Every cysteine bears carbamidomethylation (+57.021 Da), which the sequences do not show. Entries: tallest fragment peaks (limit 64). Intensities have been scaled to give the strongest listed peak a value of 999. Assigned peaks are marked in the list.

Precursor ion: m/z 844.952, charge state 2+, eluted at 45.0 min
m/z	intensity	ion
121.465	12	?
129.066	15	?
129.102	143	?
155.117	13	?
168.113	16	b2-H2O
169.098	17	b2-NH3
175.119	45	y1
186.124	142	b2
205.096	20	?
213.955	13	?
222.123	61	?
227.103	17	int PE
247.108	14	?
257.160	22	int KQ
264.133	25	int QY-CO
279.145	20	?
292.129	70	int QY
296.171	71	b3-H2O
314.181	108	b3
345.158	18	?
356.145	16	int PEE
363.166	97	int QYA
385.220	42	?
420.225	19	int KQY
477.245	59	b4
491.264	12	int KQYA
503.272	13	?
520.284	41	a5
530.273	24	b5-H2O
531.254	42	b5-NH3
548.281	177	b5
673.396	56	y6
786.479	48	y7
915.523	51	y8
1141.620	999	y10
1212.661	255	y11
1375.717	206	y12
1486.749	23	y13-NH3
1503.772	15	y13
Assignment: GKQYAPEEISAQVLR
Chance of being right: 99%
Lower-ranked matches: none
Modified residues: none
Monoisotopic mass: 1687.8893 Da
Explained intensity: 87%
Backbone bonds with an ion: 8 of 14
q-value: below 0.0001
From protein: Chaperone protein DnaK (dnaK_1, A0A4Y4B509)
Order not shown by the fragments: G1-K2, P6-E7, S10-L14

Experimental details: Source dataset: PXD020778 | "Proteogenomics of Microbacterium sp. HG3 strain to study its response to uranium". Sample species: Microbacterium sp. Sample details: strain: HG3. Proteins were subjected to digestion with trypsin. The instrument was Q Exactive HF.